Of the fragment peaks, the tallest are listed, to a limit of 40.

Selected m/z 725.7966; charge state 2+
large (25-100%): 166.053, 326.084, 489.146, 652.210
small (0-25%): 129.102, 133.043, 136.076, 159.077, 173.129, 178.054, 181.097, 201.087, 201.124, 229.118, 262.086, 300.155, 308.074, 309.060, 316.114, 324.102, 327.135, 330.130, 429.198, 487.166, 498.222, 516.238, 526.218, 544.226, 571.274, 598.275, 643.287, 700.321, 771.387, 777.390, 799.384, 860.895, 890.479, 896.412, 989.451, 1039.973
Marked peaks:
- 166.053: y1
- 326.084: y2
- 489.146: y3
- 652.210: y4
- 229.118: b2
- 300.155: b3
- 429.198: b4
- 544.226: b5
- 643.287: b6
- 700.321: b7
- 799.384: b8
- 262.086: y2-CH4SO
- 308.074: y2-H2O
- 526.218: b5-H2O
- 201.124: a2
- 771.387: a8
- 201.087: int(EA)
- 316.114: int(AED)
- 324.102: int(YC[Carbamidomethyl])
- 327.135: int(YY)
- 330.130: int(EAE)
- 487.166: int(YYC[Carbamidomethyl])
- 133.043: immonium C(cam)
- 136.076: immonium Y
Candidate: VEAEDVGVYYC[Carbamidomethyl]M[Oxidation] - high
Modifications: carbamidomethylation on C11 and oxidation on M12; Elemental formula: C62H91N13O23S2; Calculated mass: 1449.5792 Da; Matched intensity: 78%; Backbone bonds with an ion: 10 of 11; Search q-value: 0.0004; Precursor neutral mass: 1449.579 Da; Termini: one end was not made by the enzyme; Residues whose order the peaks leave open: V1-E2

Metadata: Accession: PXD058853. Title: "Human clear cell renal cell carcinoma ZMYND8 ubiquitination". The sample comes from Homo sapiens. Conditions of this sample: strain: HEK293T; material: cell lysate immunoprecipitate; genotype: overexpression of tagged ZMYND8, ubiquitin and SPOP. The digest was prepared with trypsin. Source instrument: LTQ Orbitrap Elite. The software merged each recognised isotope cluster into one peak at charge 1.